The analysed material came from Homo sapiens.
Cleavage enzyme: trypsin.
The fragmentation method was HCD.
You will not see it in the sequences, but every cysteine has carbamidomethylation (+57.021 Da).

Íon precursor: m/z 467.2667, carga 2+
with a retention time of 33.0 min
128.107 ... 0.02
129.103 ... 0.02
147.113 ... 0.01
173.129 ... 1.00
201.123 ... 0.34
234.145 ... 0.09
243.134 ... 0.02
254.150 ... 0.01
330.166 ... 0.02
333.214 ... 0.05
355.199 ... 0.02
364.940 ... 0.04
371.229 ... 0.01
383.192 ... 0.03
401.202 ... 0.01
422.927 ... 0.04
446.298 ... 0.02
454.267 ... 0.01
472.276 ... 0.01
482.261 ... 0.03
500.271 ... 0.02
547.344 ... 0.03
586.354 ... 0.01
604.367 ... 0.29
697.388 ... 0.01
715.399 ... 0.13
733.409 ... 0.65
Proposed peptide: SLQ[+0.9840]GTLVSK - high, 99%
Molecular formula: C40H72N10O15
Precursor error: +1.1 ppm
Matched intensity: 91%
Bonds covered: 7 of 8
Species: Homo sapiens
Neutral mass: 932.519 Da
Marked peaks: {"147.113": "y1", "234.145": "y2", "333.214": "y3", "446.298": "y4", "547.344": "y5", "604.367": "y6", "733.409": "y7", "201.123": "b2", "330.166": "b3", "129.103": "y1-H2O", "586.354": "y6-H2O", "715.399": "y7-H2O", "173.129": "a2", "243.134": "int(LQ[+0.9840])", "371.229": "int(GTLV)", "401.202": "int(LQ[+0.9840]GT)"}